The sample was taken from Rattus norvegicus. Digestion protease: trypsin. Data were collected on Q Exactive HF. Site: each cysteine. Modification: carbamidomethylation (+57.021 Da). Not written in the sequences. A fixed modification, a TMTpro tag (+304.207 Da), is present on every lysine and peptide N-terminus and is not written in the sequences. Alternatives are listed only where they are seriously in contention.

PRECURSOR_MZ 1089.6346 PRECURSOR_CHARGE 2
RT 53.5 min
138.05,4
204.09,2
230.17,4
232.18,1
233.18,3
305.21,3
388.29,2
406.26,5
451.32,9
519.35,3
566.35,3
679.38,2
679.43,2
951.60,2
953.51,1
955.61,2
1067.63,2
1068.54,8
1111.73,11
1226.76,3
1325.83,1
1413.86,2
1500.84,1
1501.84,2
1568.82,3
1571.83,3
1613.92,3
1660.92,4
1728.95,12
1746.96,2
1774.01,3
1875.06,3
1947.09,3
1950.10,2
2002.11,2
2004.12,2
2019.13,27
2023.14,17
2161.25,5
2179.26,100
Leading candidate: TICSSVDKLDK
Chance of being right: 0.90
Modified residues: only the fixed ones | Mass error: -0.0 ppm | Intensity explained: 16% | Cleavages seen: 9 of 10 | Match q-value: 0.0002 | Precursor neutral mass: 2177.255 Da | Order not fixed by the main ion series: none
What each peak is: 305.21 is whole tag; 406.26 is b1; 451.32 is y1; 519.35 is b2; 566.35 is y2; 679.38 is b3; 679.43 is y3; 1111.73 is y4; 1226.76 is y5; 1325.83 is y6